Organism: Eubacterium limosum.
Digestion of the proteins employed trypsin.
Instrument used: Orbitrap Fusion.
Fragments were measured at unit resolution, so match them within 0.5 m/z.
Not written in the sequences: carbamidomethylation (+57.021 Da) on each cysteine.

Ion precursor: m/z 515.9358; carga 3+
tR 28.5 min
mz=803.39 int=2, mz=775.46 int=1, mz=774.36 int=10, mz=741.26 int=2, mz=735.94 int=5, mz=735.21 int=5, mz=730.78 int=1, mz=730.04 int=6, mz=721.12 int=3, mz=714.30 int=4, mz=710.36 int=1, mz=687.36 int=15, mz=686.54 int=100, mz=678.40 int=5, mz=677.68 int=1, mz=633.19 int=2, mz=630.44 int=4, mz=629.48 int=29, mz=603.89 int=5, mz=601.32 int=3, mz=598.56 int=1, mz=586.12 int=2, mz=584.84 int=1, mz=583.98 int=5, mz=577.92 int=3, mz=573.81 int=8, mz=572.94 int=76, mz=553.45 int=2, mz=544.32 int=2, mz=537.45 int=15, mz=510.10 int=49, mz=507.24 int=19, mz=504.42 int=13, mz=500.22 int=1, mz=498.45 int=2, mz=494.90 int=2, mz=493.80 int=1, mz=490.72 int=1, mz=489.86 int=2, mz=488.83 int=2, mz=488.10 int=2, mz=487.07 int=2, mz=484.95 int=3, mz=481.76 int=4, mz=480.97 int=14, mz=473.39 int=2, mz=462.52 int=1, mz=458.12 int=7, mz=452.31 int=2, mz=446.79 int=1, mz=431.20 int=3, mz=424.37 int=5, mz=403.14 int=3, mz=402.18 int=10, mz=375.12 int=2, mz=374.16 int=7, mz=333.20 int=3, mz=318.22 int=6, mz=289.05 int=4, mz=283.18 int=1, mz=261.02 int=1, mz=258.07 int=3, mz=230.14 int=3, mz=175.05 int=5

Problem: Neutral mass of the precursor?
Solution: It comes to 1544.786 Da, via (m/z − 1.00728) × 3.

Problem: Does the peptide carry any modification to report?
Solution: None.

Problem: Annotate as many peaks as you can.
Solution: 333.20 (y3); 424.37 (y7 2+); 480.97 (y8 2+); 537.45 (y9 2+); 572.94 (y10 2+); 629.48 (y11 2+); 686.54 (y12 2+); 730.04 (y13 2+); 175.05 (b2); 289.05 (b3); 402.18 (b4); 473.39 (b5); 431.20 (y4-NH3); 510.10 (parent-H2O 3+); 403.14 (b4 isotope)

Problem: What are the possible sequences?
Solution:
1. SSNIALIHYVDGEK - secure, 99%

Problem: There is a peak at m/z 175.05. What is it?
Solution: At m/z 175.05 the ion is b2, which denotes the first 2 residues (SS), charge 1+.

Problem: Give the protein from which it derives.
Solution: Large ribosomal subunit protein uL2 (rplB, A0AAC9W2M6), residues 88 to 101.

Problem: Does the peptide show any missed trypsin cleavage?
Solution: It has none.